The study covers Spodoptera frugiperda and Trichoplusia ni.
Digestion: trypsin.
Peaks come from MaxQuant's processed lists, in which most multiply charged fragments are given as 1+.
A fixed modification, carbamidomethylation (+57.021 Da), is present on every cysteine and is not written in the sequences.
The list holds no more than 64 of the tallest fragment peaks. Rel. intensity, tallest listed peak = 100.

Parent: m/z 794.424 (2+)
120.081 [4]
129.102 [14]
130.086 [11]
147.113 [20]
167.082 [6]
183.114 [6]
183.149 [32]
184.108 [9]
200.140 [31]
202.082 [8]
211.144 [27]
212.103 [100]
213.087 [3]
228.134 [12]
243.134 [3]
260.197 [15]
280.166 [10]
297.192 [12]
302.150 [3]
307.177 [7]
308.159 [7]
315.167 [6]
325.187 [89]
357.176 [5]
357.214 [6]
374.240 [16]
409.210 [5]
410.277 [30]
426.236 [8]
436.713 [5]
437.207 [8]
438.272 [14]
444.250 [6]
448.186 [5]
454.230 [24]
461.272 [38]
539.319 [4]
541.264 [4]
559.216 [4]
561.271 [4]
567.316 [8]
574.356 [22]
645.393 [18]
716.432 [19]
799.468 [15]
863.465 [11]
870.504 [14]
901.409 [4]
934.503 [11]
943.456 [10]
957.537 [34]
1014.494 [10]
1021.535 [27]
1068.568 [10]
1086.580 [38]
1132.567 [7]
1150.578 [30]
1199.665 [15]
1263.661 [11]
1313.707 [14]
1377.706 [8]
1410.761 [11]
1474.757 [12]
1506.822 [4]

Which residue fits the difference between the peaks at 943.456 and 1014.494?
Observed 71.038, residue mass 71.037, matched to alanine (A).

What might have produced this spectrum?
LPNIESAM(+15.99)AALSNLK (0.99)

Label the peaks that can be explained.
212.103 (int PN) | 325.187 (b3+) | 461.272 (y4+) | 1086.580 (y11-CH4SO+) | 957.537 (y10-CH4SO+) | 183.149 (a2+) | 200.140 (int NI-CO) | 1150.578 (y11+) | 410.277 (a4+) | 211.144 (b2+) | 1021.535 (y10+) | 454.230 (int PNIE) | 574.356 (y5+) | 147.113 (y1+) | 716.432 (y7+) | 645.393 (y6+) | 374.240 (y3+) | 799.468 (y8-CH4SO+) | 1199.665 (y12-CH4SO+) | 260.197 (y2+) | 1313.707 (y13-CH4SO+) | 870.504 (y9-CH4SO+) | 438.272 (b4+) | 129.102 (y1-H2O+) | 228.134 (int NI) | 297.192 (a3+) | 1474.757 (y14+) | 1263.661 (y12+) | 130.086 (y1-NH3+) | 934.503 (y9+) | 863.465 (y8+) | 1410.761 (y14-CH4SO+) | 943.456 (b9+) | 1014.494 (b10+) | 184.108 (int PN-CO) | 567.316 (b5+) | 1377.706 (y13+) | 202.082 (int SN) | 307.177 (b3-H2O+) | 308.159 (b3-NH3+) | 1132.567 (y11-H2O+) | 315.167 (int LSN) | 444.250 (y4-NH3+) | 357.214 (y3-NH3+) | 357.176 (int NIE) | 539.319 (a5+) | 541.264 (int PNIES) | 243.134 (int IE)

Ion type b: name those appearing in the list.
b2, b3, b4, b5, b9 and b10.

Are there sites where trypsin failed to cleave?
The peptide contains none.

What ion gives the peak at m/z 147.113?
m/z 147.113 is identified as y1+, representing the last residue (K), charge 1+.

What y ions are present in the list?
y1, y2, y3, y4, y5, y6, y7, y8, y9, y10, y11, y12, y13 and y14.